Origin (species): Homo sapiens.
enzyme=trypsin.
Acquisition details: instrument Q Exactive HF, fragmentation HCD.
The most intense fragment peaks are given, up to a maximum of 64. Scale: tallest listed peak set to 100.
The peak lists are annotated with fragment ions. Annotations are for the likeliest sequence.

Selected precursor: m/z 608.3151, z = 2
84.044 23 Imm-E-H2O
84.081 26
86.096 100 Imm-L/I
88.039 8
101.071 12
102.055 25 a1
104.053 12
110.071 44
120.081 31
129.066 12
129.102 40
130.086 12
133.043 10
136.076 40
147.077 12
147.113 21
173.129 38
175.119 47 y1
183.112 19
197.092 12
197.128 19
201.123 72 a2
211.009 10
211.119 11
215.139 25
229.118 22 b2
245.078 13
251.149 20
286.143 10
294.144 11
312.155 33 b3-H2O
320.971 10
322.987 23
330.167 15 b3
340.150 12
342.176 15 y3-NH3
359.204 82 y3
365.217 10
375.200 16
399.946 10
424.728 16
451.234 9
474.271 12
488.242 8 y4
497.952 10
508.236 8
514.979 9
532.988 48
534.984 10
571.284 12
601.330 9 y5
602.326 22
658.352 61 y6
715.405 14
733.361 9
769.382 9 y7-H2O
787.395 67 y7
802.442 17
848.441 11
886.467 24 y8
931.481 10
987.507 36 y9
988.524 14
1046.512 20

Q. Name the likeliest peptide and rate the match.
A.
1. EVTVQ[+0.9840]GLEPSR - 99%

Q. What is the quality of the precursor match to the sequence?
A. The calculated m/z is 608.3144, so the error is +1.1 ppm.

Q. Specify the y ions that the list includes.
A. y1, y3, y4, y5, y6, y7, y8 and y9.

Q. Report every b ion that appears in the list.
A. b2 and b3.